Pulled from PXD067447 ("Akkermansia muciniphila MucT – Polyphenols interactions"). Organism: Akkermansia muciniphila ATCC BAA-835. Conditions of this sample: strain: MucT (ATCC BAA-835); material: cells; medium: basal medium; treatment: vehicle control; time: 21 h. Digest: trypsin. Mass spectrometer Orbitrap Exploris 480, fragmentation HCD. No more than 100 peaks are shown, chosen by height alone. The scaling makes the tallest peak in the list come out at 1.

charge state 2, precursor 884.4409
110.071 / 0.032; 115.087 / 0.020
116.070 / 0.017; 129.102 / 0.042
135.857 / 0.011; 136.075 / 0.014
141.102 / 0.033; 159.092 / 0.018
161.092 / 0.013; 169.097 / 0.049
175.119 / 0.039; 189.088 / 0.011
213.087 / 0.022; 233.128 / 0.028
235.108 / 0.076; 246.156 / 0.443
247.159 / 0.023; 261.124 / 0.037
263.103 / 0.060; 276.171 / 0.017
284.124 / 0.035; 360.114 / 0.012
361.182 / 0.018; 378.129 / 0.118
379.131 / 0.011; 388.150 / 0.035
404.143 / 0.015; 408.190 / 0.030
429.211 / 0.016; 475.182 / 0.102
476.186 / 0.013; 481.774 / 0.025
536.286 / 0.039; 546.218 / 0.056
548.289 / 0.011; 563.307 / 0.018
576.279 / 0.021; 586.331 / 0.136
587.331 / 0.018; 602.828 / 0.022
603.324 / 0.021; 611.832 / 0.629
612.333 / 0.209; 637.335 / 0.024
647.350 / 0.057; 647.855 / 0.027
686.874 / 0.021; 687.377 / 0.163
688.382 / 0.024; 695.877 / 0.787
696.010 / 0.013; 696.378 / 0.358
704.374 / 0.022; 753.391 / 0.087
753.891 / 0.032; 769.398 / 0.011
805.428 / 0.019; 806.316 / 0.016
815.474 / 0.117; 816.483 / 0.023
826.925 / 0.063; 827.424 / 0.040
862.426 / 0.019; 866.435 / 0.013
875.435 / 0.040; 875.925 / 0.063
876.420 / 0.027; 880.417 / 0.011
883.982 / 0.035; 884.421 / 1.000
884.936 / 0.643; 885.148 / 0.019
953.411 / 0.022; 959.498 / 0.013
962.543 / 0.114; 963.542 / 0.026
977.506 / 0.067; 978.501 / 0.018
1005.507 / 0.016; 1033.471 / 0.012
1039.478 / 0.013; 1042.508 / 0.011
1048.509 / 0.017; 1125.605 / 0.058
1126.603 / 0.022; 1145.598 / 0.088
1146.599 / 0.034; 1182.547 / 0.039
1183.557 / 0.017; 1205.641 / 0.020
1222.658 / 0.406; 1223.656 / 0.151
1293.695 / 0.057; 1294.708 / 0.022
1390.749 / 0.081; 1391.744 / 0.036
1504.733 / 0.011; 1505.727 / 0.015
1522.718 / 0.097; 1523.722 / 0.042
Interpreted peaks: 136.08 = imm(Y), 141.10 = PA-CO internal, 169.10 = PA internal, 175.12 = y1, 213.09 = DP internal, 233.13 = PY-CO internal, 235.11 = a2, 246.16 = y2, 247.16 = y2 isotope, 261.12 = PY internal, 263.10 = b2, 276.17 = FK internal, 284.12 = DPA internal, 361.18 = y3, 378.13 = b3, 379.13 = b3 isotope, 408.19 = PYF internal, 429.21 = PAPY internal, 475.18 = b4, 476.19 = b4 isotope, 481.77 = y8(2+), 536.29 = PYFK internal, 546.22 = b5, 563.31 = y9(2+), 576.28 = PAPYF internal, 586.33 = y5, 587.33 = y5 isotope, 602.83 = y10-H2O(2+), 603.32 = y10-H2O(2+) isotope, 611.83 = y10(2+), 612.33 = y10(2+) isotope, 637.34 = PYFKT internal, 647.35 = y11(2+), 647.86 = y11(2+) isotope, 686.87 = y12-H2O(2+), 687.38 = y6, 688.38 = y6 isotope, 695.88 = y12(2+), 696.38 = y12(2+) isotope, 704.37 = PAPYFK internal, 753.39 = y13(2+), 753.89 = y13(2+) isotope, 815.47 = y7, 816.48 = y7 isotope, 826.93 = y14(2+), 827.42 = y14(2+) isotope, 875.44 = parent-H2O(2+), 875.93 = parent-NH3(2+), 876.42 = parent-NH3(2+) isotope, 953.41 = b8, 962.54 = y8, 963.54 = y8 isotope, 1125.61 = y9, 1126.60 = y9 isotope, 1182.55 = b10, 1183.56 = b10 isotope, 1205.64 = y10-NH3, 1222.66 = y10, 1223.66 = y10 isotope, 1293.70 = y11, 1294.71 = y11 isotope, 1390.75 = y12, 1391.74 = y12 isotope, 1522.72 = b13, 1523.72 = b13 isotope
Peptide matches: {"DFDPAPYFKTPKDAR": "confident, 99%"}
Formula: C82H118N20O24
Monoisotopic mass: 1766.8628 Da
Mass error: +2.5 ppm
Explained intensity: 70%
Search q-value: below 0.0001
Protein: 3-oxoacyl-[acyl-carrier-protein] synthase 2 (Amuc_1327, B2UKM8)
Species: Akkermansia muciniphila